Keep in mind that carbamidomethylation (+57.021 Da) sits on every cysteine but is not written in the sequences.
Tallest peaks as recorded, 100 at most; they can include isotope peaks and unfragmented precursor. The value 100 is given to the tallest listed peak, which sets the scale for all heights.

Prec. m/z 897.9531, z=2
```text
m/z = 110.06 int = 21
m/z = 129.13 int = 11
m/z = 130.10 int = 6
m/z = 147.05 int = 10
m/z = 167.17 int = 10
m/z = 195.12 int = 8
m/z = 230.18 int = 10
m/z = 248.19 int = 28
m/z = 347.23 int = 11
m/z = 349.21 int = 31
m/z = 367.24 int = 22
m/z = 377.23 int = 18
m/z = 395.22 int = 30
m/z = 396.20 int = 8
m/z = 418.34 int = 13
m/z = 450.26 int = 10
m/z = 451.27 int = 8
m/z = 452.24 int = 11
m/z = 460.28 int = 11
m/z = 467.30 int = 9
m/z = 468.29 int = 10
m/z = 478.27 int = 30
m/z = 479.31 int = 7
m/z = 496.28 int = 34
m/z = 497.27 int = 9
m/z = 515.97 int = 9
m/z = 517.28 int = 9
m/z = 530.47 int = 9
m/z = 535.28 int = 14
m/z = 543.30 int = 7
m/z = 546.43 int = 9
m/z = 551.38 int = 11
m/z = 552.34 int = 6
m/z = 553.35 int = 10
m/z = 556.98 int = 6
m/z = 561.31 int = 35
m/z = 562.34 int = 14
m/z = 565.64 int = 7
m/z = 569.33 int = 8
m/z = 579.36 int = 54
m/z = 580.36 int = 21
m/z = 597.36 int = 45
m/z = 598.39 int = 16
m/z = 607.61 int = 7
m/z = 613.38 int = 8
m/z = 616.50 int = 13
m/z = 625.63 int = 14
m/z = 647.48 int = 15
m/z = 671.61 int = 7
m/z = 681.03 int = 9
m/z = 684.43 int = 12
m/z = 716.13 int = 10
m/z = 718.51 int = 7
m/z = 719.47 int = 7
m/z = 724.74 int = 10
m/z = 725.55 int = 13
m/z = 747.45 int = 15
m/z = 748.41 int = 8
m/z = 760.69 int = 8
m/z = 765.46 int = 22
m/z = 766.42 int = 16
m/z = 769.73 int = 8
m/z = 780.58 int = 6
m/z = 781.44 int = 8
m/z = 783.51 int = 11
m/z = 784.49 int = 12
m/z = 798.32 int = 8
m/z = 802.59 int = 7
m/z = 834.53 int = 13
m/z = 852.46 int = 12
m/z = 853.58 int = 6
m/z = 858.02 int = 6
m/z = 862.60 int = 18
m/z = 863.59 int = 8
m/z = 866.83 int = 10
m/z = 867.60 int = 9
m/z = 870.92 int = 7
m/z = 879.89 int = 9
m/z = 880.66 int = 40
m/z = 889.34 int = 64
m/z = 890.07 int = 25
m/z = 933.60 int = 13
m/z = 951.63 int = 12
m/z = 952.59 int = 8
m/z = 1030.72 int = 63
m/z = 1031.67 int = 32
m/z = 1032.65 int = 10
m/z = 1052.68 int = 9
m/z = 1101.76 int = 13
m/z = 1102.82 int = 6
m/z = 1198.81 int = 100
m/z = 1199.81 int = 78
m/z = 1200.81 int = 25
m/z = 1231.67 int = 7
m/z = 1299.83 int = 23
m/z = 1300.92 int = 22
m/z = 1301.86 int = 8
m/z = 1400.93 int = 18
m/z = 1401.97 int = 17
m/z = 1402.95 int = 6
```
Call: EAGHTTPAPAGSATQAVTK
ID confidence: confident, 99%
PTMs: none
Formula: C75H123N23O28
Theoretical neutral mass: 1793.8908 Da
Precursor mass error: +0.5 ppm
Bonds covered: 14 of 18
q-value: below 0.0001
Protein: Transmembrane protein (TGME49_311230, A0A125YPQ0)
Location: 3738-3756
Neutral mass: 1793.892 Da
Order taken from the database: E1-A2, P9-A10, G11-S12, T18-K19
Labelled peaks: y2 +TK = 248.19 | y3 +V = 347.23 | y4 +A = 418.34 | y5 +Q = 546.43 | y6 +T = 647.48 | y7 +A = 718.51 | y9 +GS = 862.60 | y11 +PA = 1030.72 | y11^2+ = 515.97 | y12 +A = 1101.76 | y12^2+ = 551.38 | y13 +P = 1198.81 | y14 +T = 1299.83 | y15 +T = 1400.93 | y16^2+ +H = 769.73 | y17^2+ +G = 798.32 | b4 = 395.22 | b5 +T = 496.28 | b6 +T = 597.36 | b8 +PA = 765.46 | y1-H2O = 129.13 | y16-H2O^2+ = 760.69 | b4-H2O = 377.23 | b5-H2O = 478.27 | b6-H2O = 579.36 | b8-H2O = 747.45 | b14-H2O = 1231.67 | a4 = 367.24 | a5 = 468.29 | a6 = 569.33 | a9 = 834.53 | a3 or y2-H2O = 230.18 | y10 or b10 = 933.60 | precursor-H2O^2+ = 889.34 | imm. H = 110.06 | b4 isotope = 396.20 | b5 isotope = 497.27 | b6-H2O isotope = 580.36 | b6 isotope = 598.39 | b8-H2O isotope = 748.41 | y9 isotope = 863.59 | y11 isotope = 1031.67 | y12 isotope = 1102.82 | y13 isotope = 1199.81 | y14 isotope = 1300.92 | y15 isotope = 1401.97

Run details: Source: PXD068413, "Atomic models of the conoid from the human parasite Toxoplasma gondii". This one is from Toxoplasma gondii. Proteins were digested with trypsin. Acquisition instrument: Orbitrap Eclipse. Fragment tolerance: 0.5 m/z.